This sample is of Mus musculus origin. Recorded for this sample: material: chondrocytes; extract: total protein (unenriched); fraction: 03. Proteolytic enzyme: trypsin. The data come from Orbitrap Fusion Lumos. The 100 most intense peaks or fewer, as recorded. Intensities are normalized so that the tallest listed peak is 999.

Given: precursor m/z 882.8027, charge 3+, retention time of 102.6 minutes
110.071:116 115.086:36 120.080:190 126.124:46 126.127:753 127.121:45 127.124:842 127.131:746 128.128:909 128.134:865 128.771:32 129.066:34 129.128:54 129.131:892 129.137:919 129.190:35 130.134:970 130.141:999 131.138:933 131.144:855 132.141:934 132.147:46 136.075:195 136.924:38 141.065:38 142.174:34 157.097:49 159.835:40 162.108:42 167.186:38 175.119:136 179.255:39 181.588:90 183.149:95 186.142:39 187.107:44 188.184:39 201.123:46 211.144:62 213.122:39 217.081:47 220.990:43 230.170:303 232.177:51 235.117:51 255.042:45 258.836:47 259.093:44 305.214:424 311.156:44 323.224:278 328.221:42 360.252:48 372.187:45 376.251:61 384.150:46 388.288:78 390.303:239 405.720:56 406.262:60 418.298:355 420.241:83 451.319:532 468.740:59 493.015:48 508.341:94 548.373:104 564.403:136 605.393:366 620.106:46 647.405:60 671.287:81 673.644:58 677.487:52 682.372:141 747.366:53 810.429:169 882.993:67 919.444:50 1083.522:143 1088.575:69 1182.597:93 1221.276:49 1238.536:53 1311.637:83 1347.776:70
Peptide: (tmtpro)-DVYQGSEVEC(cam)TVGSLLPGK(tmtpro)
Assignment confidence: 0.99
Share of listed intensity explained: 75%; Bond coverage: 9 of 18; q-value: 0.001; Protein: Fibronectin type-III domain-containing protein 3A (Fndc3a, Q8BX90); Position in protein: 711-729; Species: Mus musculus; Order not fixed by the main ion series: V2-Y3, G5-E7, C10-L16
Assignments: 451.319 y1+, 508.341 y2+, 605.393 y3+, 420.241 b1+, 682.372 b3+, 810.429 b4+, 1083.522 b7+, 1182.597 b8+, 1311.637 b9+, 136.075 imm Y, 305.214 intact tag, 126.124 reporter, 126.127 reporter, 127.121 reporter, 127.124 reporter, 127.131 reporter, 128.128 reporter, 128.134 reporter, 129.128 reporter, 129.131 reporter, 129.137 reporter, 130.134 reporter, 130.141 reporter, 131.138 reporter, 131.144 reporter, 132.141 reporter, 132.147 reporter